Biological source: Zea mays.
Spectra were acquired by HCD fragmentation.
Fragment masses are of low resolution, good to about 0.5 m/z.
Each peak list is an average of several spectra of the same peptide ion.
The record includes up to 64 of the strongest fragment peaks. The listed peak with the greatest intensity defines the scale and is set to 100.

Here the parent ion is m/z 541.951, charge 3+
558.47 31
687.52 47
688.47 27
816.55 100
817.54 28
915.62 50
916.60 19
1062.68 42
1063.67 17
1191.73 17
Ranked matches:
  GVEFEFVEEVVGRK (confidence 90%)
Chemical formula: C74H114N18O23 | Share of listed intensity explained: 100% | Residues the ladder does not order: G1-F4, V10-K14
Matched peaks:
558.47 31 y5
687.52 47 y6
688.47 27 y6 M+1
816.55 100 y7
817.54 28 y7 M+1
915.62 50 y8
916.60 19 y8 M+1
1062.68 42 y9
1063.67 17 y9 M+1
1191.73 17 y10